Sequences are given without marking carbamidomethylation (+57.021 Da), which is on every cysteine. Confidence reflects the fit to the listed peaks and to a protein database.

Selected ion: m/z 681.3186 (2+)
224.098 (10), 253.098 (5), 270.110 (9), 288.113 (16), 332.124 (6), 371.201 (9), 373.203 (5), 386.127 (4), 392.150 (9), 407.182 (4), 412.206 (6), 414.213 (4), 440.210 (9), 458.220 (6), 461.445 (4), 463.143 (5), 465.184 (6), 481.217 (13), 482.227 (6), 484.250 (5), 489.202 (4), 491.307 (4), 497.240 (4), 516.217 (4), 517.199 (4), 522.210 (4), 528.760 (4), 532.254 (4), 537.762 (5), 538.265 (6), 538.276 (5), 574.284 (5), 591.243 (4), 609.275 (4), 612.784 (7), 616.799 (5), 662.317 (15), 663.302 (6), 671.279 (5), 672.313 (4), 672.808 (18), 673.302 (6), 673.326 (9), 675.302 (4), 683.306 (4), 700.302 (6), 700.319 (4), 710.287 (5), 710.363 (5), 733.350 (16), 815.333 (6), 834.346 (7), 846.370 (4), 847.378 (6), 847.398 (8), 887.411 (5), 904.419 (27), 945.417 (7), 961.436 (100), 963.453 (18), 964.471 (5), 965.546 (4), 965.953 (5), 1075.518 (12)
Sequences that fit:
* ESAIGGNAYQHSK: firm, 99%
Elemental formula: C57H88N18O21
Calculated mass: 1360.6371 Da
Error: -10.6 ppm
Share of listed intensity explained: 53%
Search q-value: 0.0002
Measured neutral mass: 1360.623 Da
Order taken from the database: S2-A3, Y9-Q10, H11-K13
Peak identities:
b3-H2O: 270.11
b3: 288.11
y3: 371.20
b5-H2O: 440.21
b5: 458.22
y9^2: 481.22
y4-NH3: 482.23
int YQHS: 516.22
y10-H2O^2: 528.76
y10^2: 537.76
y10^2 13C: 538.27
y12^2: 616.80
y5: 662.32
parent-H2O^2: 672.31
parent-NH3^2: 672.81
b8: 700.32
y6: 733.35
y7: 847.40
y8: 904.42
y9: 961.44

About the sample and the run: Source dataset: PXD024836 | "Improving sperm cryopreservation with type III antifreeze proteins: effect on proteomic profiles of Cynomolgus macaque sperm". Sample details: organism: Macaca fascicularis; material: sperm. Proteolytic enzyme: trypsin. Measured on timsTOF Pro.